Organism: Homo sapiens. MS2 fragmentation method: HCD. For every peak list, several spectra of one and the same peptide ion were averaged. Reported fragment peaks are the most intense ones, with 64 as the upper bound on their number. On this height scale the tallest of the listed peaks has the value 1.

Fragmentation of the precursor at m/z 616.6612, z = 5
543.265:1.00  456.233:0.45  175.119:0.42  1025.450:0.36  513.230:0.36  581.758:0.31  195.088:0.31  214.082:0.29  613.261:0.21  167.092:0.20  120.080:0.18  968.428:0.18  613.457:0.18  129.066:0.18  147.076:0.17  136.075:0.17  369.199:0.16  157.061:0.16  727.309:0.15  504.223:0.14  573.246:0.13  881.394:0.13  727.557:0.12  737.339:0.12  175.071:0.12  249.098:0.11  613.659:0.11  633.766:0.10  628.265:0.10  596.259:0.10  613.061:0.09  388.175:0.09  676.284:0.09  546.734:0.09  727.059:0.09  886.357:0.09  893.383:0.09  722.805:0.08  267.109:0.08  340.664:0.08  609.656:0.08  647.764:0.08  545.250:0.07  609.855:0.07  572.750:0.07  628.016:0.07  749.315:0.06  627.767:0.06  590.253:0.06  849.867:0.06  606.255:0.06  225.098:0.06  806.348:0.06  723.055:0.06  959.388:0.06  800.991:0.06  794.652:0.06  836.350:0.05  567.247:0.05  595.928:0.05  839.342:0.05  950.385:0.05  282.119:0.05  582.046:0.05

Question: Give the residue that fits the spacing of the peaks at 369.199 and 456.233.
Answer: Measured gap 87.034 versus residue mass 87.032: a match to serine (S).

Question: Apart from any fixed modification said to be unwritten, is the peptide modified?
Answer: Nope.

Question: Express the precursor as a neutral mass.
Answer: The calculation (m/z − 1.00728) × 5 returns 3078.270 Da.

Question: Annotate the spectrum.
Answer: {"120.080": "imm(F)", "136.075": "imm(Y)", "147.076": "a2", "157.061": "b2-H2O", "167.092": "internal GH-CO", "175.071": "b2", "175.119": "y1", "195.088": "internal GH", "214.082": "b3-H2O", "225.098": "internal HS", "249.098": "internal HE-H2O", "267.109": "internal HE", "282.119": "internal SGH", "340.664": "y6++", "369.199": "y3", "388.175": "y12+++", "456.233": "y4", "504.223": "y11-H2O++", "513.230": "y11++", "543.265": "y5", "545.250": "a6", "572.750": "y12-H2O++", "573.246": "b6", "581.758": "y12++", "595.928": "y18+++", "596.259": "y18+++ M+1", "613.061": "precursor-H2O^5", "613.261": "precursor-NH3^5", "613.457": "precursor-NH3^5 M+1", "613.659": "precursor-NH3^5 M+2", "647.764": "b13++", "737.339": "y7", "806.348": "y16++", "836.350": "y25+++", "839.342": "b8", "849.867": "y17++", "881.394": "y9", "886.357": "b18-H2O++", "893.383": "y18++", "959.388": "b19++", "968.428": "y10", "1025.450": "y11"}

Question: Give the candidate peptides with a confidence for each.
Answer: SSGFGHHESSSGHSSGYTQHGSGSGHSSGHR 0.99

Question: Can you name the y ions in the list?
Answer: y1, y3, y4, y5, y6, y7, y9, y10, y11, y12, y16, y17, y18 and y25.

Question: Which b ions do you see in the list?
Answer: b2, b6, b8, b13 and b19.

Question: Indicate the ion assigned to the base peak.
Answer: The ion y5 gives the peak at m/z 543.265; it corresponds to the last 5 residues (SSGHR), charge 1+.

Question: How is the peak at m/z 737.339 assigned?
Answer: At m/z 737.339 the ion is y7, which denotes the last 7 residues (GHSSGHR), charge 1+.